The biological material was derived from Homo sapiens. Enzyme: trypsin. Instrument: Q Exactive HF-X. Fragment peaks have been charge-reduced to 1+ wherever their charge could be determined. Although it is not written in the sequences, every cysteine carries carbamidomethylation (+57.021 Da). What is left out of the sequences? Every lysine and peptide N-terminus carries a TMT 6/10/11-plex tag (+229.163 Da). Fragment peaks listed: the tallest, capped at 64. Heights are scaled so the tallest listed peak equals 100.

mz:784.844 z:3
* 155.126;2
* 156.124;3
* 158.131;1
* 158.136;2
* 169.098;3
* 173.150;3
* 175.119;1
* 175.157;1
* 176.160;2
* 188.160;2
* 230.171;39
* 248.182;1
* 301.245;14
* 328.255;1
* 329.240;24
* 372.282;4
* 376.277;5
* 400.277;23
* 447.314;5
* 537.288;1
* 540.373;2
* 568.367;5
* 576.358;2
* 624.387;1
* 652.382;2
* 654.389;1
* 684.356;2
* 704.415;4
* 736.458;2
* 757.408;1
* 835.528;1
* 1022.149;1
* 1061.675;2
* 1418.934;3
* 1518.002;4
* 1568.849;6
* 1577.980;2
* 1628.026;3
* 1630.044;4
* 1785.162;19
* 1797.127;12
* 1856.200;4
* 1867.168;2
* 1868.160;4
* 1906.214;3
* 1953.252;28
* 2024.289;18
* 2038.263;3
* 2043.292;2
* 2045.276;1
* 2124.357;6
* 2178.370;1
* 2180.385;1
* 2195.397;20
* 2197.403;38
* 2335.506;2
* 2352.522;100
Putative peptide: VAPAPAVVKKQEAK
Probability correct: 0.99
Chemical formula: C97[13C]16H194N22[15N]4O26
Theoretical neutral mass: 2351.5076 Da
Share of listed intensity explained: 69%
Protein's organism: Homo sapiens
Precursor neutral mass: 2351.510 Da
Interpreted peaks: 376.28 y1 +K; 447.31 y2 +A; 576.36 y3 +E; 704.42 y4 +Q; 1061.68 y5 +K; 1418.93 y6 +K; 1518.00 y7 +V; 1785.16 y10 +PAV; 1856.20 y11 +A; 1953.25 y12 +P; 2024.29 y13 +A; 329.24 b1 +V; 400.28 b2 +A; 568.37 b4 +PA; 736.46 b6 +PA; 835.53 b7 +V; 1906.21 b12; 301.25 a1; 372.28 a2; 540.37 a4; 2352.52 prec; 230.17 whole tag